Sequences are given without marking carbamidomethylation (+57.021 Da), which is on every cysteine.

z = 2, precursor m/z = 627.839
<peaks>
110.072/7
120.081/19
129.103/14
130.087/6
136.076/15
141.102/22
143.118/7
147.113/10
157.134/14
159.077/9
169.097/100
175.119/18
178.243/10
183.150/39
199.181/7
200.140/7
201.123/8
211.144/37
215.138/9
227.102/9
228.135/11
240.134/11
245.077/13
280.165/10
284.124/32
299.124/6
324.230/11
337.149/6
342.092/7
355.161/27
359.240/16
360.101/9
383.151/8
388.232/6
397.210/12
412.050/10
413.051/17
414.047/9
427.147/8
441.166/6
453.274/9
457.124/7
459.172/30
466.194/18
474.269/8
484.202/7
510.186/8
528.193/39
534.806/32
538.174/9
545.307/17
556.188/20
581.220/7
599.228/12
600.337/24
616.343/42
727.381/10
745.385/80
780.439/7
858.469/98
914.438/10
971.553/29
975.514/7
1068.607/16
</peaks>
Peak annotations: 858.47 -> y8, 745.39 -> y7, 616.34 -> y6, 284.12 -> b3, 534.81 -> y10++, 971.55 -> y9, 175.12 -> y1, 545.31 -> y5, 359.24 -> y3, 1068.61 -> y10, 397.21 -> b4, 324.23 -> PLL internal, 727.38 -> y7-H2O, 159.08 -> a2, 453.27 -> PLLE internal, 474.27 -> y4
Sequence: DAPLLEAADLAR
Probability: 0.99
Mods: none
Intensity explained: 38%
Backbone bonds with an ion: 9 of 11
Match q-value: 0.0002
Order not fixed by the main ion series: D1-A2, L10-A11

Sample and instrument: Sample source (organism): Moorella thermoacetica ATCC 39073. Sample conditions: strain: ATCC 39073. The peptides result from digestion with trypsin. Instrument: Orbitrap Fusion Lumos; fragmentation: HCD.